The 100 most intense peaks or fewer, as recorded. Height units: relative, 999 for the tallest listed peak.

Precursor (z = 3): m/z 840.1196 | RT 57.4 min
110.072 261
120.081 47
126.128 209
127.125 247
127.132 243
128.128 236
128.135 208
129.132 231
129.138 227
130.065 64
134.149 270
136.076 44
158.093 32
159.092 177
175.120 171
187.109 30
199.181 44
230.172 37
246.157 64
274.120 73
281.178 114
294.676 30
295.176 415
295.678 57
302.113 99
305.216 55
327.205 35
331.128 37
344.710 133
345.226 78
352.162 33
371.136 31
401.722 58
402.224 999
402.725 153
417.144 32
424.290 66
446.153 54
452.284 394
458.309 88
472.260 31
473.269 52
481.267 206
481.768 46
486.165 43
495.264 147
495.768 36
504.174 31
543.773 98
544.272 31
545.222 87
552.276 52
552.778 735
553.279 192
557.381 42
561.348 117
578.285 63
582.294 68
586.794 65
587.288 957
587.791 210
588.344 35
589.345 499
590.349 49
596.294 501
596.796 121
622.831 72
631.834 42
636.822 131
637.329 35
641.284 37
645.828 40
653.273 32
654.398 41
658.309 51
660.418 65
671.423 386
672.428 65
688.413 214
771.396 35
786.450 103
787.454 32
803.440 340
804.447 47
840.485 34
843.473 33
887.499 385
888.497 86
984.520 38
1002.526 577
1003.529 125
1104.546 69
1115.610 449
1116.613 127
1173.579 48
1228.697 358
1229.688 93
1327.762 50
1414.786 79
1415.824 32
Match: [TMTpro]-FHVDWDSVLIDTDNVIVAR (confidence 0.99)
Formula: C108[13C]7H177N27[15N]2O34; Theoretical neutral mass: 2517.3188 Da; Explained intensity: 89%; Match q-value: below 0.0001; Taxon: Mus musculus; Precursor neutral mass: 2517.337 Da
Explained peaks: 110.07 = immonium H, 120.08 = immonium F, 126.13 = reporter, 127.13 = reporter, 127.13 = reporter, 128.13 = reporter, 128.14 = reporter, 129.13 = reporter, 129.14 = reporter, 134.15 = reporter, 158.09 = y1-NH3, 159.09 = immonium W, 175.12 = y1, 187.11 = int SV, 246.16 = y2, 274.12 = int DW-CO, 295.18 = b2 2+, 295.68 = b2 2+ isotope, 302.11 = int DW, 305.22 = intact tag, 327.21 = int NVI, 331.13 = int TDN, 344.71 = b3 2+, 345.23 = y3, 352.16 = int HVD, 402.22 = b4 2+, 402.73 = b4 2+ isotope, 417.14 = int DWD, 424.29 = a1, 446.15 = int DTDN, 452.28 = b1, 458.31 = y4, 495.26 = b5 2+, 495.77 = b5 2+ isotope, 504.17 = int DWDS, 543.77 = b6-H2O 2+, 544.27 = b6-H2O 2+ isotope, 552.78 = b6 2+, 553.28 = b6 2+ isotope, 557.38 = y5, 561.35 = a2, 587.29 = b7-H2O 2+, 587.79 = b7-H2O 2+ isotope, 589.35 = b2, 590.35 = b2 isotope, 596.29 = b7 2+, 596.80 = b7 2+ isotope, 636.82 = b8-H2O 2+, 637.33 = b8-H2O 2+ isotope, 645.83 = b8 2+, 654.40 = y6-NH3, 660.42 = a3, 671.42 = y6, 672.43 = y6 isotope, 688.41 = b3, 786.45 = y7, 787.45 = y7 isotope, 803.44 = b4, 804.45 = b4 isotope, 887.50 = y8, 888.50 = y8 isotope, 984.52 = y9-H2O, 1002.53 = y9, 1003.53 = y9 isotope, 1104.55 = b6, 1115.61 = y10, 1116.61 = y10 isotope, 1173.58 = b7-H2O, 1228.70 = y11, 1327.76 = y12, 1414.79 = y13

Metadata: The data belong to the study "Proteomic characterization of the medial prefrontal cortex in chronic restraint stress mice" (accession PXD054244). Source organism: Mus musculus. Sample details: material: medial prefrontal cortex. Proteins were subjected to digestion with trypsin. The peptides were measured on Orbitrap Fusion Lumos.